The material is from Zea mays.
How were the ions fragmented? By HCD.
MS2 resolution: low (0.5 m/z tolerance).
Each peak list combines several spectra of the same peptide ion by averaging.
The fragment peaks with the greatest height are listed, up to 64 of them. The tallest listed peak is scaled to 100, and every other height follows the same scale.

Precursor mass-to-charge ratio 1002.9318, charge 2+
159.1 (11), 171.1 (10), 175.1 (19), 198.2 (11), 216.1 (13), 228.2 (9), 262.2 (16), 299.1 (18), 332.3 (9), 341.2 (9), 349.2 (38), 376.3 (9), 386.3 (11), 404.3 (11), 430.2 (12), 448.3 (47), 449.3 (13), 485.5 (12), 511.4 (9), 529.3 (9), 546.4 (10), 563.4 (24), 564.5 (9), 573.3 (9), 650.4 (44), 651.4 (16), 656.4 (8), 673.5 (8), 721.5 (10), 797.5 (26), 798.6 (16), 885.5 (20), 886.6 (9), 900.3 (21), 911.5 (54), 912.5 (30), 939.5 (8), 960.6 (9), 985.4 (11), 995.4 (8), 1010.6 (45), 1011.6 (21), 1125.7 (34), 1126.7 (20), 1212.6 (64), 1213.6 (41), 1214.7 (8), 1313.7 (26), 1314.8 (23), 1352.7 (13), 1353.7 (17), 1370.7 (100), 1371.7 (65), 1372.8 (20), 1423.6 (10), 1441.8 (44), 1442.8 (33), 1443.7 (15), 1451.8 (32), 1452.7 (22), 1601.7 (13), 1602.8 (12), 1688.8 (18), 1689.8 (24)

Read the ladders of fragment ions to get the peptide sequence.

Precursor (2+) at m/z 1002.9318: neutral mass 2003.849 Da.

y ions read from the C-terminal end; the starting point is water plus a proton (19.018):
y1 175.1: +156.1 = R
y2 262.2: +87.1 = S
y3 349.2: +87.0 = S
y4 448.3: +99.1 = V
y5 563.4: +115.1 = D
y6 650.4: +87.0 = S
y7 797.5: +147.1 = F
y8 911.5: +114.0 = N
y9 1010.6: +99.1 = V
y10 1125.7: +115.1 = D
y11 1212.6: +86.9 = S
y12 1313.7: +101.1 = T
y13 1370.7: +57.0 = G
y14 1441.8: +71.1 = A
y(n) 1601.7: +159.9 = tentatively C + G, order unknown
y(n) 1688.8: +87.1 = S
Gap between the last y ion and the whole peptide (MH+): 316.1 = a gap (residues unknown)

b series, reading in from the N-terminus, initial value a proton (1.007):
b(n) 404.3: +403.3 = a gap (residues unknown)
b(n) 995.4: +591.1 = a gap (residues unknown)

Reading, N- to C-terminus: <gap 316.1>S<gap 159.9>AGTSDVNFSDVSSR (unresolved stretches are given as masses).

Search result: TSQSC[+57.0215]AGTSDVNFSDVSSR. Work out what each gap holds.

316.1 = TSQ (calculated 316.138)
159.9 = C[+57.0215] (calculated 160.031)
The peptide's calculated mass is 2003.849 Da.

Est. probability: 99%
Identified fragments: b2-H2O = 171.1; y1 = 175.1; y2 = 262.2; b3-H2O = 299.1; y3-NH3 = 332.3; y3 = 349.2; a4 = 376.3; b4-H2O = 386.3; b4 = 404.3; y4 = 448.3; y4 iso1 = 449.3; y5-NH3 or b5-H2O = 546.4; y5 = 563.4; y5 iso1 = 564.5; y6 = 650.4; y6 iso1 = 651.4; y14^2+ = 721.5; y7 = 797.5; y7 iso1 = 798.6; y8 = 911.5; y8 iso1 = 912.5; b10 = 995.4; y9 = 1010.6; y9 iso1 = 1011.6; y10 = 1125.7; y10 iso1 = 1126.7; y11 = 1212.6; y11 iso1 = 1213.6; y12 = 1313.7; y12 iso1 = 1314.8; y13-H2O = 1352.7; y13-NH3 = 1353.7; y13 = 1370.7; y13 iso1 = 1371.7; y14 = 1441.8; y14 iso1 = 1442.8; y15 = 1601.7; y15 iso1 = 1602.8; y16 = 1688.8